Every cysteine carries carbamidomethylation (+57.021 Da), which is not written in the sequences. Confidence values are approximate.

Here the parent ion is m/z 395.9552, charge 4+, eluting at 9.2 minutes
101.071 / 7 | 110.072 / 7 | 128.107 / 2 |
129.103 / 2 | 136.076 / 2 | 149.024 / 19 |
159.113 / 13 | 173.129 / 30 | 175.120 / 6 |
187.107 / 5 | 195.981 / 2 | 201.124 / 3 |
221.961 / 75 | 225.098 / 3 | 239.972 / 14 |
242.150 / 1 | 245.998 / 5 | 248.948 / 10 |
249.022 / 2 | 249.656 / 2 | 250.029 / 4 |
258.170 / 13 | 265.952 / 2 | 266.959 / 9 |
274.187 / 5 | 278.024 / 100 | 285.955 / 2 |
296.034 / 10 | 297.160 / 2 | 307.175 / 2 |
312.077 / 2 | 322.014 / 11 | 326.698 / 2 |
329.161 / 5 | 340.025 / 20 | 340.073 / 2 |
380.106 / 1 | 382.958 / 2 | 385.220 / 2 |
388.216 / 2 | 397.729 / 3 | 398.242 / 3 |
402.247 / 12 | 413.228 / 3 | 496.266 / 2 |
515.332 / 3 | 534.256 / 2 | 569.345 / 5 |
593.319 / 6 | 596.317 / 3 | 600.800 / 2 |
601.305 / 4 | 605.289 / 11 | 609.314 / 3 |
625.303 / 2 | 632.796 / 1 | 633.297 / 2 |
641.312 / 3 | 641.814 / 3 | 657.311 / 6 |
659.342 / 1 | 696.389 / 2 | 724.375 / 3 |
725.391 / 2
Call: TVVDRPQQPM[Oxidation]THR
Posterior probability: 45%
Close rivals: anything else, 55%
Precursor neutral mass: 1579.792 Da
Peaks accounted for:
- 175.12: y1
- 413.23: y3
- 657.31: y5
- 329.16: y5^2
- 641.31: y10^2
- 201.12: b2
- 496.27: y4-CH4SO
- 593.32: y5-CH4SO
- 297.16: y5-CH4SO^2
- 609.31: y10-CH4SO^2
- 632.80: y10-NH3^2
- 173.13: a2
- 101.07: Imm-Q
- 110.07: Imm-H
- 633.30: y10-NH3^2 M+1
- 641.81: y10^2 M+1

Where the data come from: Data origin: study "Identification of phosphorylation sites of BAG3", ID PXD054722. Sample origin: Homo sapiens. Sample conditions: strain: HEK293; material: cells; genotype: BAG3-FLAG + CaMKIIδ(D-S)-Myc overexpression; extract: anti-FLAG immunoprecipitate, BAG3 gel band, trypsin digest. Digest: trypsin. Acquisition: HCD on Q Exactive.